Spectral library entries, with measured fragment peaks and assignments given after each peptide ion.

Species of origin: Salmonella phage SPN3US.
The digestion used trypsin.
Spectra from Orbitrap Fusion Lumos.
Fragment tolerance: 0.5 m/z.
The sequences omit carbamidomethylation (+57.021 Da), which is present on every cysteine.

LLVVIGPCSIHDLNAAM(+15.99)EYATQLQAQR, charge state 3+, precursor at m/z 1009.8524
(110.1,12%) <Imm-H>
(120.1,10%)
(129.2,18%)
(136.1,11%) <Imm-Y>
(147.0,10%)
(169.1,12%)
(171.1,16%)
(175.2,20%) <y1>
(183.2,10%)
(185.2,10%)
(193.1,10%)
(199.1,60%) <a2>
(200.1,11%)
(213.2,14%)
(227.1,100%) <b2>
(228.2,15%)
(232.2,12%)
(240.1,16%)
(258.1,21%)
(269.1,15%)
(270.1,15%)
(284.1,12%)
(303.1,10%) <y2>
(312.3,28%)
(326.2,87%) <b3>
(327.2,21%)
(340.2,13%)
(374.2,20%) <y3>
(383.2,15%)
(397.3,21%) <a4>
(398.2,12%)
(411.3,14%)
(425.3,43%) <b4>
(426.3,11%) <b4 iso1>
(428.2,11%)
(429.2,13%)
(439.3,17%)
(440.2,16%)
(454.2,10%)
(482.3,10%)
(497.3,10%)
(502.3,19%) <y4>
(511.3,14%)
(528.2,10%)
(575.4,16%)
(595.3,10%) <b11(2+) or b6>
(610.1,11%)
(611.2,16%)
(615.3,21%) <y5>
(629.3,12%)
(743.3,14%) <y6>
(814.4,10%)
(844.4,24%) <y7>
(845.5,10%) <y7 iso1>
(880.4,12%)
(915.4,26%) <y8>
(946.5,11%)
(956.8,10%)
(1001.0,20%)
(1073.2,10%)
(1078.5,15%) <y9>
(1079.5,13%) <y9 iso1>
(1157.0,27%)
(1245.8,14%) <y22(2+)>
Posterior probability: 0.99